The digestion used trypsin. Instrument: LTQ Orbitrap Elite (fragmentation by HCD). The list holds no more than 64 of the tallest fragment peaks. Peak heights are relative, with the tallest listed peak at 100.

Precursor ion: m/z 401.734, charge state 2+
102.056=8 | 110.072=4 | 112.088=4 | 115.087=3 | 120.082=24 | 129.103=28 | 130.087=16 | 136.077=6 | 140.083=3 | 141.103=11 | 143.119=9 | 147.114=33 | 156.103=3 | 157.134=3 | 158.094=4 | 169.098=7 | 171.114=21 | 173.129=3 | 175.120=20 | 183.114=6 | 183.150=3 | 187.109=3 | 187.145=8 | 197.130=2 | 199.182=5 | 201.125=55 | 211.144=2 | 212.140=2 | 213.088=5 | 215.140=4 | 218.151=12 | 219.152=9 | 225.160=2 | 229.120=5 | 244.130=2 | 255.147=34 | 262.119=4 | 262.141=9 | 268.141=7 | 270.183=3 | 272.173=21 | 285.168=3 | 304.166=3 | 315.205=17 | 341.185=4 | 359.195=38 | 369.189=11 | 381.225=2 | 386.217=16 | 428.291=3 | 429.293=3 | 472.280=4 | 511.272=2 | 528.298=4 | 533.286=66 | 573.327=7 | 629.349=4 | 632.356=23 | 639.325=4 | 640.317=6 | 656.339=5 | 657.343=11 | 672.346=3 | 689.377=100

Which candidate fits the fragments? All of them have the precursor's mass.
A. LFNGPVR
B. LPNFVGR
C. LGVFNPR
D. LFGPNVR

(C)

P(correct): 0.99
Peak assignments:
689.38 → y_6
533.29 → y_4
255.15 → y_2-NH3
120.08 → immonium F
632.36 → y_5
171.11 → b_2
272.17 → y_2
175.12 → y_1
386.22 → y_3
369.19 → y_3-NH3
143.12 → a_2
262.12 → internal-FN
112.09 → immonium R-NH3
158.09 → y_1-NH3
270.18 → b_3
304.17 → internal-GVF
672.35 → y_6-NH3